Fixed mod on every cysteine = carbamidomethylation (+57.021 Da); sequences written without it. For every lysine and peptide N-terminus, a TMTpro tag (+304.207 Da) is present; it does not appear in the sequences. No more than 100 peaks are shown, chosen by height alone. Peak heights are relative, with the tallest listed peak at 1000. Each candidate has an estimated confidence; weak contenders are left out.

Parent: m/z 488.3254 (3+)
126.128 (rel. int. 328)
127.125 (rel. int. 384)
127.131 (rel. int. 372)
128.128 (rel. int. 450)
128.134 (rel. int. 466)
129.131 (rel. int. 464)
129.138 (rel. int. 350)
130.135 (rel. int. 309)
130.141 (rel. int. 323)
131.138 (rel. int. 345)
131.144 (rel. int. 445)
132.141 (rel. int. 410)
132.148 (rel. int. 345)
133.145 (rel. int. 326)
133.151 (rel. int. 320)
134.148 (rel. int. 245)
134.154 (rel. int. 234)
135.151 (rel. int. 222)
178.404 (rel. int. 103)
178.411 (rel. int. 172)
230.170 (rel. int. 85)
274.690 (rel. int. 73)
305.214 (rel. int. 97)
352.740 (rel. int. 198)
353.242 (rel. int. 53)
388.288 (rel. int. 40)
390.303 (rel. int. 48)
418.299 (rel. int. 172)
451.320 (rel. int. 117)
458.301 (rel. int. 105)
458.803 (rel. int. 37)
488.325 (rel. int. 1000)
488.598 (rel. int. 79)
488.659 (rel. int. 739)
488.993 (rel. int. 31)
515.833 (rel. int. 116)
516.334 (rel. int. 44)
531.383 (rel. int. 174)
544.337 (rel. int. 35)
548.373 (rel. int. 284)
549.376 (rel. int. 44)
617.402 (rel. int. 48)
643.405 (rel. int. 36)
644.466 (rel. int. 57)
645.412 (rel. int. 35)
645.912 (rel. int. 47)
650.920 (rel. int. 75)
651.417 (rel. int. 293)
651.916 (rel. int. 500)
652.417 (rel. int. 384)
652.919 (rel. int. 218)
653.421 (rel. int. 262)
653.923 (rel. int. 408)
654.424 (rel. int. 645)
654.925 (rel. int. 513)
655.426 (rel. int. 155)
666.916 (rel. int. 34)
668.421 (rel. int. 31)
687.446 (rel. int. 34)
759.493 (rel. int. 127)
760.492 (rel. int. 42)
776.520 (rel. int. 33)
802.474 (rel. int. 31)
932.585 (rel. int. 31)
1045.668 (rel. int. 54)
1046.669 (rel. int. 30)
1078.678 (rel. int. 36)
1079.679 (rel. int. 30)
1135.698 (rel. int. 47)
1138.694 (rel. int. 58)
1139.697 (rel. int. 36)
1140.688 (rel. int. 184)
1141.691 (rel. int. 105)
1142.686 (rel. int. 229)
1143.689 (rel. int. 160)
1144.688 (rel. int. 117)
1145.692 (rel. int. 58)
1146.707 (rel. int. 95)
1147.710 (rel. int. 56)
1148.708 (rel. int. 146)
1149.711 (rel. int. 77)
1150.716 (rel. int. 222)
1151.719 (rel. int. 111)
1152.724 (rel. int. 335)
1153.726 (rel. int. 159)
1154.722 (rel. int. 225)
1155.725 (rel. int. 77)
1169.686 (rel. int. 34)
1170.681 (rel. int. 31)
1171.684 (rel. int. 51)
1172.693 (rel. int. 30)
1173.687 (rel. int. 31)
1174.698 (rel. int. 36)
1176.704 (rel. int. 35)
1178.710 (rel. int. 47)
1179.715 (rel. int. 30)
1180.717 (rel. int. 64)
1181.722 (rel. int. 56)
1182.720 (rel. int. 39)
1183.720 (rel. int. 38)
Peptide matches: {"ILLDRPK": "99%"}
Modified residues: only the fixed ones | Formula: C55[13C]14H121N13[15N]4O16 | Monoisotopic mass: 1461.9528 Da | Matched intensity: 57% | Cleavages seen: 6 of 6 | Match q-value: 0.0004 | Taxon: Homo sapiens | Measured neutral mass: 1461.954 Da | Stretches of unproven order: none
Matched peaks:
451.320  y1
548.373  y2
274.690  y2(2+)
352.740  y3(2+)
932.585  y5
1045.668  y6
418.299  b1
531.383  b2
644.466  b3
759.493  b4
458.301  b5(2+)
687.446  y3-NH3
802.474  y4-NH3
390.303  a1
488.325  precursor(3+)
305.214  whole tag
126.128  reporter
127.125  reporter
127.131  reporter
128.128  reporter
128.134  reporter
129.131  reporter
129.138  reporter
130.135  reporter
130.141  reporter
131.138  reporter
131.144  reporter
132.141  reporter
132.148  reporter
133.145  reporter
133.151  reporter
134.148  reporter
134.154  reporter
135.151  reporter
353.242  y3(2+) iso1
458.803  b5(2+) iso1
488.659  precursor(3+) iso1
488.993  precursor(3+) iso2
549.376  y2 iso1
760.492  b4 iso1
1046.669  y6 iso1

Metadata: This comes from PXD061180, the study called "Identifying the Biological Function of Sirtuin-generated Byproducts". Sample from Homo sapiens. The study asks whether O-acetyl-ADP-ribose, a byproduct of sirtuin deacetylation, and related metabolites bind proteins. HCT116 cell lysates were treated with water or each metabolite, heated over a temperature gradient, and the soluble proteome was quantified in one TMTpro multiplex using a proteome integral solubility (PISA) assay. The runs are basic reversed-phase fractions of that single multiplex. Sample details: strain: HCT116; material: cell lysate; extract: soluble fraction after 48-58 °C heat gradient; multiplexed treatments: water control, O-acetyl-ADP-ribose, ADP-ribose, nicotinamide, NAD, AMP (1 mM each). Protein digestion was performed with trypsin. Mass spectrometer: Orbitrap Fusion Lumos. Fragmentation method: HCD.